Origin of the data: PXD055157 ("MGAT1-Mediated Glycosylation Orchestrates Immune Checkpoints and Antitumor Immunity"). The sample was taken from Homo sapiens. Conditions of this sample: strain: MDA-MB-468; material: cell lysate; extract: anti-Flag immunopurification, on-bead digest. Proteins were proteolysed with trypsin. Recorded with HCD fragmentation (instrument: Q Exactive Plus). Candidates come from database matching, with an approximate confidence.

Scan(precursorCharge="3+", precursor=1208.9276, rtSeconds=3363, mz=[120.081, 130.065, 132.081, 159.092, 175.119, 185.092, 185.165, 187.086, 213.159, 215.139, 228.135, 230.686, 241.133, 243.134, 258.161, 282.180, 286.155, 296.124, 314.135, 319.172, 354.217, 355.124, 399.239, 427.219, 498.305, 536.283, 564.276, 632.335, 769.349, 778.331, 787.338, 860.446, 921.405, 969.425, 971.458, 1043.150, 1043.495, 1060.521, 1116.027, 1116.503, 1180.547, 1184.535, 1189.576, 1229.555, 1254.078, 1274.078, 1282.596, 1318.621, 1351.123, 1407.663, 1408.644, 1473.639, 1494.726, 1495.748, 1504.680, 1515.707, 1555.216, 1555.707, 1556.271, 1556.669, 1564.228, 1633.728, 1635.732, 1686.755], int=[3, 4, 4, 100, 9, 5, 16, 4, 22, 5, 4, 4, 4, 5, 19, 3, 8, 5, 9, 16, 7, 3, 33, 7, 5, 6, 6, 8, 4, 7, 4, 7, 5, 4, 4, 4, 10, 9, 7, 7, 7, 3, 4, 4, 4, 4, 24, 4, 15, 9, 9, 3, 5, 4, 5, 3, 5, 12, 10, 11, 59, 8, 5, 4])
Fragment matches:
| m/z | ion |
|---|---|
| 175.119 | y1 +R |
| 319.172 | y3 +SG |
| 632.335 | y6 +LAE |
| 860.446 | y8 +VE |
| 1060.521 | y10 +AE |
| 1189.576 | y11 +E |
| 1318.621 | y12 +E |
| 1504.680 | y14 +GE |
| 1633.728 | y15 +E |
| 1116.027 | y21 2+ |
| 1180.547 | y22 2+ +E |
| 1254.078 | y23 2+ +F |
| 1282.596 | y24 2+ +G |
| 1351.123 | y25 2+ +H |
| 1407.663 | y26 2+ +L |
| 1515.707 | y28 2+ +SE |
| 1564.228 | y29 2+ +P |
| 213.159 | b2 +LV |
| 399.239 | b3 +W |
| 498.305 | b4 +V |
| 1043.495 | y10-NH3 |
| 1274.078 | y24-NH3 2+ |
| 1555.216 | y29-H2O 2+ |
| 1555.707 | y29-NH3 2+ |
| 185.165 | a2 |
| 185.092 | internal PS |
| 215.139 | internal EL-CO |
| 243.134 | internal EL |
| 258.161 | internal VW-CO |
| 286.155 | internal VW |
| 296.124 | internal PSE-H2O |
| 314.135 | internal PSE |
| 427.219 | internal PSEL |
| 564.276 | internal PSELH |
| 120.081 | immonium F |
| 159.092 | immonium W |
Best candidate: LVWVPSELHGFEAAALRDEGEEEAEVELAESGR (99%)
PTMs: none
Monoisotopic mass: 3623.7380 Da
Mass error: +6.3 ppm
Share of listed intensity explained: 77%
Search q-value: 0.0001
Source protein: Myosin-14 (MYH14, Q7Z406)
Position in protein: 55-87
Observed mass: 3623.761 Da
Order not shown by the fragments: L1-V2, S6-E7, A13-D18, G20-E21, A24-E25, V26-E27, L28-E30, S31-G32